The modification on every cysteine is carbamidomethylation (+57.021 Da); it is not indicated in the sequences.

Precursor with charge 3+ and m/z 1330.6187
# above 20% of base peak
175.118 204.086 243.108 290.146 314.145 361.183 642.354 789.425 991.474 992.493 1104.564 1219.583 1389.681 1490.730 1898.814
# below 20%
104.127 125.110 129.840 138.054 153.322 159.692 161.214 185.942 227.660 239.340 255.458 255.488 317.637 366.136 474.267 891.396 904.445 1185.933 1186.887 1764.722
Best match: NQAFGMNNSLSSNIFNGTDGSENVTGLDLSDFPALADR isolated at M+1
Confidence: 0.80
Not ruled out: none
Neutral mass: 3988.834 Da (M+1 peak)
Explained peaks:
175.118  y1
290.146  y2
361.183  y3
474.267  y4
642.354  y6
789.425  y7
904.445  y8
991.474  y9
1104.564  y10
1219.583  y11
1389.681  y13
1490.730  y14
243.108  b2
314.145  b3

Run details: Sample: Homo sapiens. The sample: fraction: 01. The enzyme used for digestion was trypsin. Tandem mass spectra were obtained by HCD.